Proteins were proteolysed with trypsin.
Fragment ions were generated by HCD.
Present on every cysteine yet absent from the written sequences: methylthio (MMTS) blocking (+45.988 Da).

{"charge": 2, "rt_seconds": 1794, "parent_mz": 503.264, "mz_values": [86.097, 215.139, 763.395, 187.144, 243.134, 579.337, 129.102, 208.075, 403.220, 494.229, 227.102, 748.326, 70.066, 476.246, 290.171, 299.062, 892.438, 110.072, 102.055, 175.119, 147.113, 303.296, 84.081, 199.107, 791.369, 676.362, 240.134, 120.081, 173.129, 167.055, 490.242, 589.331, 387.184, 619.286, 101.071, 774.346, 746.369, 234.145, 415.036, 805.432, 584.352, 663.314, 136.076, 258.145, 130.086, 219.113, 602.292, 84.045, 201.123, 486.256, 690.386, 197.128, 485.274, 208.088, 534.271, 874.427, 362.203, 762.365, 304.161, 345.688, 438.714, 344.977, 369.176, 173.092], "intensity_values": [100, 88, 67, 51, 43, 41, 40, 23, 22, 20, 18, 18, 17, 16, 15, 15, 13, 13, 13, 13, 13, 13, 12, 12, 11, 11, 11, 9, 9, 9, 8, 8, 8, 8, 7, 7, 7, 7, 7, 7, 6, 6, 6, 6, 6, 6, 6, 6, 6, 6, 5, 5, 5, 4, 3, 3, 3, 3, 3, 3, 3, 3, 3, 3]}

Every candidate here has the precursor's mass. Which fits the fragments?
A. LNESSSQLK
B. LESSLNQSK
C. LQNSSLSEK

Candidate B. b and y ions matched: 2 for A, 9 for B and 2 for C.

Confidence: 99%
Ions assigned: 147.113 [y1 +K] | 234.145 [y2 +S] | 362.203 [y3 +Q] | 476.246 [y4 +N] | 589.331 [y5 +L] | 676.362 [y6 +S] | 763.395 [y7 +S] | 892.438 [y8 +E] | 243.134 [b2 +LE] | 129.102 [y1-18] | 130.086 [y1-17] | 746.369 [y7-17] | 874.427 [y8-18] | 215.139 [a2] | 173.129 [internal SL-28] | 201.123 [internal SL] | 84.045 [imm E-18] | 84.081 [imm K-17] | 86.097 [imm L/I] | 101.071 [imm Q] | 102.055 [imm E]